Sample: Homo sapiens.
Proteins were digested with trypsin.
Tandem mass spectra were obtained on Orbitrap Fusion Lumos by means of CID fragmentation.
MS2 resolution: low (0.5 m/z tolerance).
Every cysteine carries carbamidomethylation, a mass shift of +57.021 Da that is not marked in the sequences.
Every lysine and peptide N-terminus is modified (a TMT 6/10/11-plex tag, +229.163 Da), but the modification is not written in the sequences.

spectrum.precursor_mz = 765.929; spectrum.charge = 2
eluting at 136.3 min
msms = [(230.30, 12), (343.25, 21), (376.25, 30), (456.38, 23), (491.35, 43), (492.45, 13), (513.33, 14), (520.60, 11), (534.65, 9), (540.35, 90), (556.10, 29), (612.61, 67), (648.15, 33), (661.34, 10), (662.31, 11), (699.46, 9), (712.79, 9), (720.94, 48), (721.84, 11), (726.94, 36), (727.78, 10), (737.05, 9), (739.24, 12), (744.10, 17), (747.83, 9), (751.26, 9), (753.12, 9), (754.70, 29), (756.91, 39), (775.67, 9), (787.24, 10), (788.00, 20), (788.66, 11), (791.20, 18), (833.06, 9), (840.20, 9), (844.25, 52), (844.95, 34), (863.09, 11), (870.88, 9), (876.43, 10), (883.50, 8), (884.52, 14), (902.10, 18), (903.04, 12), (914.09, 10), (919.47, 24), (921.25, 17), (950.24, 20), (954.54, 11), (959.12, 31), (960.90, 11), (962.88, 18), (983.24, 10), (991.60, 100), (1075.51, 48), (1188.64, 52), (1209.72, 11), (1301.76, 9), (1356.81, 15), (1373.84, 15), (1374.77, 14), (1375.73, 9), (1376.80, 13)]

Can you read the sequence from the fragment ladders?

In neutral form, the 2+ precursor at m/z 765.929 has a mass of 1529.843 Da.

The y ladder begins at 19.018 (water plus a proton) and is read from the C-terminus:
y? 540.35: +521.33 = residues not identified by this step
y? 919.47: +379.12 = residues not identified by this step
y? 1075.51: +156.04 = a mass that would fit R, or G + V
y? 1188.64: +113.13 = L/I
Taking the last y ion from MH+ leaves 342.21 = L/I with the terminal +229.16

The b-ion series, read from the N-terminus, with a start of 1.007 (one proton):
b1 343.25: +342.24 = L/I with the terminal +229.16
b2 456.38: +113.13 = L/I
b3 513.33: +56.95 = G
b4 612.61: +99.28 = V
b5 775.67: +163.06 = Y
b6 876.43: +100.76 = T
b7 991.60: +115.17 = D
b9 1209.72: +218.12 = a mass that would fit A + F, or A + M(+15.99), or M + S
b10 1356.81: +147.09 = F
Last b ion to MH+ minus water: 156.03 = R

Putting the steps together: LLGVYTD[218.12 Da]FR. This is not a full sequence. L = Leu or Ile.

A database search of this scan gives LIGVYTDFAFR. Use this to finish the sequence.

The gap of 218.12 is FA, calculated 218.106.
Peptide mass: 1529.845 Da (calculated).

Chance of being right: 99%
Ions assigned:
ion	m/z
b7	991.60
y4	540.35
b4	612.61
y10	1188.64
y9	1075.51
prec-H2O++	756.91
y3-NH3	376.25
y7	919.47
b2	456.38
b1	343.25
b10	1356.81
b3	513.33
b9	1209.72
b6	876.43
b5	775.67